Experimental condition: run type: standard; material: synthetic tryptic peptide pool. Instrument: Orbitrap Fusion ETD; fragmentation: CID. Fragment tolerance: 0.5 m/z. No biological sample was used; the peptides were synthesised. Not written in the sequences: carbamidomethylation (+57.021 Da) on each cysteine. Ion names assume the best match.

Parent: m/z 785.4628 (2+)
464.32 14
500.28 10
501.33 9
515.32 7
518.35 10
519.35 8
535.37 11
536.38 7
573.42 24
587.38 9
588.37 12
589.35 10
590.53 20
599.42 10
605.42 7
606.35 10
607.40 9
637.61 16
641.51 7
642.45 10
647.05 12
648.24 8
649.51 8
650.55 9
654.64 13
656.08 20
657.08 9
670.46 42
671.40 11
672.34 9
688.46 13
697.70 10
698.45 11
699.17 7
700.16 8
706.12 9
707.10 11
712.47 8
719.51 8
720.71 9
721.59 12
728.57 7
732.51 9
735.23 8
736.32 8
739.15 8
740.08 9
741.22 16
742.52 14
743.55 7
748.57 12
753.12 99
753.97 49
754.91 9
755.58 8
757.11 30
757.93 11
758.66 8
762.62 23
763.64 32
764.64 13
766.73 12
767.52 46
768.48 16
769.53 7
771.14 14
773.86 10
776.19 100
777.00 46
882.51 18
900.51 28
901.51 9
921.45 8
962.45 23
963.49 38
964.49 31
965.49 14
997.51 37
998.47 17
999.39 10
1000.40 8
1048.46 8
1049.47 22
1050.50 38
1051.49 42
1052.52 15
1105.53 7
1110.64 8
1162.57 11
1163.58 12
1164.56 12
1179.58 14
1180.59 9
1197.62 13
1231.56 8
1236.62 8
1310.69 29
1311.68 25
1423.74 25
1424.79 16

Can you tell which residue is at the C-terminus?
Lysine (K)

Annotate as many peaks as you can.
y5 = 573.42, a6 = 642.45, b6 = 670.46, y6 = 688.46, y12^2+ = 698.45, b13^2+ = 712.47, b7 = 767.52, b7 iso1 = 768.48, p-18^2+ = 776.19, b8 = 882.51, y8 = 900.51, y8 iso1 = 901.51, b9 = 997.51, b9 iso1 = 998.47, b10 = 1110.64, b11-18 = 1179.58, b11 = 1197.62, b12 = 1310.69, b12 iso1 = 1311.68, b13 = 1423.74, b13 iso1 = 1424.79

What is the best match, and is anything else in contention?
1) SSLRLIPDDLSLLK - very high, 99%

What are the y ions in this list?
y5, y6, y8 and y12.